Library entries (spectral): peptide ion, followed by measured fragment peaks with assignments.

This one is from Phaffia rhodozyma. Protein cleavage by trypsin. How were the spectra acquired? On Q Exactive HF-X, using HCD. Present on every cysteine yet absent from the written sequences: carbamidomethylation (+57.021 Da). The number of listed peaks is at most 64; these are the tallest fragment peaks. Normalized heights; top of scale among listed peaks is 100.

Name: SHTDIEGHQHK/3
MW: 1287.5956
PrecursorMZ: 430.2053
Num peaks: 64
110.072 46 immonium H
129.102 24 y1-H2O
130.086 16 y1-NH3
147.113 16 y1
152.082 7
156.077 8
166.061 8
167.093 13 int(GH-CO)
171.076 4
179.093 7
180.077 4
189.087 5 int(TD-CO)
195.088 15 int(GH)
197.103 20 a2
201.123 8
207.088 8 b2-H2O
208.072 23
217.082 15 int(TD)
225.098 100 b2
248.114 5
249.098 8
266.125 8 int(HQ)
266.143 8
266.161 12 y2-H2O
275.148 8 y4^2+
284.172 12 y2
294.654 9
303.659 17 y5^2+
323.146 7 int(GHQ)
326.146 8 b3
330.166 4 int(TDI)
359.175 6 y6-H2O^2+
360.029 9
368.181 4 y6^2+
377.193 5
389.188 9
394.220 11 y3-H2O
395.192 19
401.195 15 y10^3+
412.231 7 y3
415.717 6 y7-H2O^2+
418.199 11
423.162 8 b4-H2O
424.202 20 precursor-H2O^3+
424.722 13 y7^2+
441.172 24 b4
460.205 6 int(GHQH)
478.215 4
482.236 6 y8^2+
523.754 10 y9-H2O^2+
526.262 6 a5
528.236 4
532.760 19 y9^2+
536.246 8 b5-H2O
549.290 6 y4
554.257 12 b5
571.752 6 b10^2+
580.757 4
588.300 7
606.311 21 y5
717.343 8 y6-H2O
735.353 12 y6
848.437 4 y7
936.417 4
Estimated probability: 99%

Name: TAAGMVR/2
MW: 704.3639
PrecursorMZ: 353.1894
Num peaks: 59
110.072 3
112.087 1 immonium R-NH3
115.087 3 int(AA-CO)
116.071 1
119.049 1
120.081 2
127.087 3
129.066 2 int(AG)
129.102 5
130.086 1
133.317 1
136.076 12
141.102 1
142.098 1
143.082 2 int(AA)
145.097 79 a2
147.113 3
155.082 2 b2-H2O
158.092 3 y1-NH3
159.113 1
169.134 1
173.092 37 b2
175.119 16 y1
187.144 5
189.069 1 int(GM)
199.108 2
200.139 2
215.085 1
216.098 1
226.119 1 b3-H2O
229.630 3
231.116 1 int(MV)
244.130 2 b3
246.156 3
257.161 7 y2-NH3
260.106 5 int(AGM)
274.187 4 y2
283.031 1
311.062 2
312.178 1
331.180 3
332.182 3
334.811 1
359.174 2 int(AGMV)
378.208 1
388.201 1 y3-NH3
405.228 4 y3
445.223 2 y4-NH3
462.249 32 y4
477.275 1
489.279 1
489.323 2
490.284 3
516.260 4 y5-NH3
533.252 2
533.286 100 y5
591.253 2
591.319 1
604.323 20 y6
Estimated probability: 99%

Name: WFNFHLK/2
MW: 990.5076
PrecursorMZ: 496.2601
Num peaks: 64
110.072 20 immonium H
120.081 21 immonium F
129.102 15 y1-H2O
130.065 18
130.086 10 y1-NH3
132.081 25
136.076 3
147.113 13 y1
158.060 17
159.092 100 immonium W
170.060 35
184.073 2
187.087 4
217.286 2
223.155 3 int(HL-CO)
232.112 3
234.128 19
244.112 6
244.165 3
251.150 12 int(HL)
260.197 10 y2
261.138 8
262.119 5 int(FN)
277.133 10
285.134 7 int(FH)
289.133 33
305.129 3
306.160 24 a2
317.128 7
334.154 6 b2
381.167 6
382.151 2
397.255 17 y3
398.219 4 int(FHL)
399.177 21 int(NFH)
400.215 3
409.255 2
414.214 2
465.237 7
473.751 9
479.233 4
479.735 4
484.266 2
487.748 32 precursor-NH3^2+
512.261 10 int(NFHL)
518.251 7
544.323 11 y4
546.245 12 int(FNFH)
631.335 5
641.339 6 y5-NH3
658.366 33 y5
659.319 9
660.334 3
670.277 3
670.366 4
687.303 8
698.270 2
715.298 7 b5-NH3
788.410 2 y6-NH3
805.435 38 y6
817.437 7
827.419 3
843.415 4
846.395 3
Estimated probability: 99%

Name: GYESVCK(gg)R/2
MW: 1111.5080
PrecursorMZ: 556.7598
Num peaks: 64
110.072 7
120.081 7
127.087 4
129.102 12
130.086 3
136.076 24 immonium Y
144.453 3
147.113 6
155.082 6
158.092 3 y1-NH3
159.113 3
171.076 4
173.128 27
175.119 23 y1
189.087 10 int(ES-CO)
193.097 100 a2
199.071 4 int(ES-H2O)
201.123 12
215.139 14
216.686 5
217.082 4 int(ES)
218.150 8
221.092 40 b2
226.155 3
233.165 4
244.165 5
265.118 3
301.187 3
341.218 4
342.220 4
350.135 6 b3
357.224 6
380.691 5
385.219 3
409.203 9
417.258 7 y2
419.156 6 b4-H2O
426.693 10
435.726 3
437.167 3 b4
437.713 7 y6-H2O^2+
456.730 8
486.267 20
499.739 4
520.265 3
522.267 5
539.254 4
539.293 89
540.276 10
560.262 3 y3-NH3
577.288 38 y3
583.329 3
635.236 3
676.355 22 y4
715.319 4
742.379 7
763.388 63 y5
813.382 7
840.419 3
852.377 5
874.420 11 y6-H2O
892.430 39 y6
897.440 4
912.454 9
Estimated probability: 99%

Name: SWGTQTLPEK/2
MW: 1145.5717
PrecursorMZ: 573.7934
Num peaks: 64
110.072 5
112.087 3
115.050 19
120.081 7
129.066 3
129.102 29 y1-H2O
130.065 13
130.086 5 y1-NH3
132.081 31
136.076 3
143.118 3
147.113 13 y1
149.023 12
159.077 3 int(GT)
159.092 9 immonium W
170.060 3
175.119 9
183.092 4
187.087 40
187.144 32 int(TL-CO)
195.088 3
198.124 4
199.108 4 int(PE-CO)
205.086 4
212.103 3 int(TQ-H2O)
214.082 6
215.139 10 int(TL)
216.134 15
226.155 2
227.103 10 int(PE)
229.098 5
230.114 4 int(TQ)
244.166 11
246.124 100 a2
258.145 3 y2-H2O
269.125 3
274.118 43 b2
276.155 5 y2
313.151 3
325.188 4
331.140 5 b3
337.187 3
355.198 6 y3-H2O
370.172 7
373.208 92 y3
388.182 8 int(GTQT)
428.231 6 y8-H2O^2+
465.246 3
472.255 3
473.267 3
483.255 11
486.292 11 y4
501.267 3
545.357 3
587.340 10 y5
688.384 3
698.371 5 y6-NH3
715.408 15
716.416 25
816.445 8 y7
855.457 11 y8-H2O
873.468 70 y8
930.542 4
931.547 13
Estimated probability: 99%

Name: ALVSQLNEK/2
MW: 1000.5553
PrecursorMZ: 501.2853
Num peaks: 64
110.072 28
115.051 6
129.066 8
129.102 6 y1-H2O
136.076 8
141.066 8
157.134 36 a2
175.119 22
185.128 28 b2
186.088 8
187.108 9
195.088 9
216.098 9
221.103 6
243.109 7
246.156 17
248.653 17
249.098 12
255.109 7
273.134 9
277.164 8
300.130 6
312.130 7
316.125 7
316.177 8 y5^2+
338.109 7
339.141 9
355.136 10
357.151 7
359.240 36
361.198 13
369.151 8
390.198 6 y3
394.147 7
399.162 6
408.162 7
409.146 6
412.157 11
421.711 7
426.173 16
437.189 6
438.172 8
447.174 7
455.200 12
458.251 10
465.184 49
473.213 6
483.195 100
496.299 17
503.282 9 y4
553.321 34
569.672 13
598.182 17
606.575 7
606.910 6
612.181 11
620.692 23
652.389 9
662.211 22
676.209 15
711.745 17
718.373 28 y6
740.254 9
817.441 22 y7
Estimated probability: 99%